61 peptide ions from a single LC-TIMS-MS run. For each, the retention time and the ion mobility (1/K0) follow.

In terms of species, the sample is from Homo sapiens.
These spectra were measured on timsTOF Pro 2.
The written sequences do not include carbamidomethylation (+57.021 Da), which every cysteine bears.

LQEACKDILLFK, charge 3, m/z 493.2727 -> 1/K0 0.844, RT 63.3 min
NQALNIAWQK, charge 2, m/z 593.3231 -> 1/K0 0.936, RT 57.3 min
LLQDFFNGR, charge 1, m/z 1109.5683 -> 1/K0 1.422, RT 70.6 min
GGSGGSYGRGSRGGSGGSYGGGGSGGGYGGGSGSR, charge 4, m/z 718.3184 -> 1/K0 0.864, RT 14.3 min
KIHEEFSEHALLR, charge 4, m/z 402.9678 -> 1/K0 0.782, RT 41.8 min
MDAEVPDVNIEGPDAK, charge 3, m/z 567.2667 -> 1/K0 0.869, RT 65.8 min
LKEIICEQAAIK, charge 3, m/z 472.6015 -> 1/K0 0.812, RT 49.8 min
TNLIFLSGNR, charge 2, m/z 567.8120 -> 1/K0 0.909, RT 66.5 min
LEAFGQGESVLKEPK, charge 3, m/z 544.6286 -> 1/K0 0.892, RT 57.3 min
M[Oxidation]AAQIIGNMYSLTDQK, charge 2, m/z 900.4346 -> 1/K0 1.142, RT 72.2 min
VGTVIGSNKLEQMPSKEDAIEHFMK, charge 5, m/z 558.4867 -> 1/K0 0.888, RT 66.7 min
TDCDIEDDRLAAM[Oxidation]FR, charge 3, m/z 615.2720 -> 1/K0 0.911, RT 59.8 min
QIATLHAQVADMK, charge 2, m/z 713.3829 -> 1/K0 1.042, RT 47.6 min
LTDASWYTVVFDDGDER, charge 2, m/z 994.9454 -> 1/K0 1.164, RT 88.1 min
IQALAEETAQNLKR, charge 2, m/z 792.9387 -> 1/K0 1.127, RT 47.4 min
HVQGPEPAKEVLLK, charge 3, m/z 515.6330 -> 1/K0 0.877, RT 40.9 min
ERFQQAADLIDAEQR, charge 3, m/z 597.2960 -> 1/K0 0.905, RT 58.2 min
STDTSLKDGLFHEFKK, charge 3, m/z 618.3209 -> 1/K0 0.925, RT 54.8 min
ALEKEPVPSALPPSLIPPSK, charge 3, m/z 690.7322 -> 1/K0 0.913, RT 72.0 min
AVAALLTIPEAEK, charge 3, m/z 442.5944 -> 1/K0 0.794, RT 73.3 min
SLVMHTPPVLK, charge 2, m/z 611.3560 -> 1/K0 0.965, RT 55.7 min
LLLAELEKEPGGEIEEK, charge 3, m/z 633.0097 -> 1/K0 0.901, RT 69.2 min
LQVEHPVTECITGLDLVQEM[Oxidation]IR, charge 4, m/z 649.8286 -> 1/K0 0.951, RT 80.9 min
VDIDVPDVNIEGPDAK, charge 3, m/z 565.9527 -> 1/K0 0.811, RT 75.0 min
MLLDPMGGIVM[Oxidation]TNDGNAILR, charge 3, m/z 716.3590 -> 1/K0 0.945, RT 91.2 min
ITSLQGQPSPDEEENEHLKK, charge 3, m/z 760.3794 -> 1/K0 0.944, RT 39.2 min
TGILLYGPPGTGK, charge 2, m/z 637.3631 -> 1/K0 0.972, RT 65.3 min
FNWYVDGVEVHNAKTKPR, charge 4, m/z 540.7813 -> 1/K0 0.862, RT 52.9 min
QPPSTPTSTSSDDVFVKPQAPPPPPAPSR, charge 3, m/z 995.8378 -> 1/K0 1.138, RT 60.1 min
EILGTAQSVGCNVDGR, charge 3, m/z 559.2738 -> 1/K0 0.838, RT 55.4 min
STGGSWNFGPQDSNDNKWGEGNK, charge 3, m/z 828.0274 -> 1/K0 0.932, RT 57.2 min
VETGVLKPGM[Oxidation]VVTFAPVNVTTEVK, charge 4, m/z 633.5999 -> 1/K0 0.973, RT 79.1 min
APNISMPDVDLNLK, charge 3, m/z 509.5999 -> 1/K0 0.812, RT 79.4 min
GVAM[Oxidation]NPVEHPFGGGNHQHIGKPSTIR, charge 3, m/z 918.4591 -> 1/K0 1.113, RT 39.8 min
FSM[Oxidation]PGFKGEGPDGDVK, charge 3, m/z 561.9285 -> 1/K0 0.868, RT 45.6 min
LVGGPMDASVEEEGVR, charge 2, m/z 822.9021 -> 1/K0 1.092, RT 59.1 min
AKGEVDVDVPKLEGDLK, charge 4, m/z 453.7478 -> 1/K0 0.827, RT 59.0 min
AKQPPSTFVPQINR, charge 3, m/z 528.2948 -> 1/K0 0.834, RT 51.5 min
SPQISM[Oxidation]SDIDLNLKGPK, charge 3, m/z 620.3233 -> 1/K0 0.930, RT 60.2 min
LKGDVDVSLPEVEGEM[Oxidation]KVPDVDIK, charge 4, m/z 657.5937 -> 1/K0 0.983, RT 72.2 min
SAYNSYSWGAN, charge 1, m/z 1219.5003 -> 1/K0 1.422, RT 57.7 min
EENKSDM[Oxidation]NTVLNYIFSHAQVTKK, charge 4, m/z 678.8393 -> 1/K0 0.913, RT 73.8 min
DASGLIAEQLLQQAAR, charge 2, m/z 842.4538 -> 1/K0 1.141, RT 88.5 min
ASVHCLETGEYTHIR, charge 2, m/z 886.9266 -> 1/K0 1.156, RT 43.4 min
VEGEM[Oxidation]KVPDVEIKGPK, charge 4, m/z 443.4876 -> 1/K0 0.789, RT 44.4 min
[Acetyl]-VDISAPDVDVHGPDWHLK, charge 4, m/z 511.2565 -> 1/K0 0.828, RT 69.7 min
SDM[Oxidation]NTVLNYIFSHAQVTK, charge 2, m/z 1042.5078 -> 1/K0 1.219, RT 86.0 min
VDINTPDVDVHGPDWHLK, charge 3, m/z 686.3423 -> 1/K0 0.933, RT 67.7 min
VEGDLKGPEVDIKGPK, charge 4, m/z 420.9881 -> 1/K0 0.791, RT 46.7 min
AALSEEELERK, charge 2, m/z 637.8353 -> 1/K0 0.973, RT 36.1 min
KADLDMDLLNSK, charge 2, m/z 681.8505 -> 1/K0 1.012, RT 59.8 min
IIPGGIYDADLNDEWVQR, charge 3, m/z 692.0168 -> 1/K0 0.964, RT 82.6 min
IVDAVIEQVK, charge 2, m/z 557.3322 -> 1/K0 0.928, RT 57.8 min
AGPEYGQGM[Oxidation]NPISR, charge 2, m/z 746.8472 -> 1/K0 1.017, RT 41.3 min
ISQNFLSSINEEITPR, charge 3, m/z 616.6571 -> 1/K0 0.883, RT 81.7 min
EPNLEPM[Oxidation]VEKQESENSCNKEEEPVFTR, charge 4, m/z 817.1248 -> 1/K0 0.984, RT 54.5 min
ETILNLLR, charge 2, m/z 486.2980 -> 1/K0 0.892, RT 78.4 min
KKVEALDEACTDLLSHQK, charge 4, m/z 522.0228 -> 1/K0 0.871, RT 49.4 min
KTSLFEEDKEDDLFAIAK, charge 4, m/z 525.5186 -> 1/K0 0.813, RT 72.1 min
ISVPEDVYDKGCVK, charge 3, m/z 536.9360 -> 1/K0 0.860, RT 53.6 min
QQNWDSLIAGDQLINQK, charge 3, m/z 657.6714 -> 1/K0 0.958, RT 80.4 min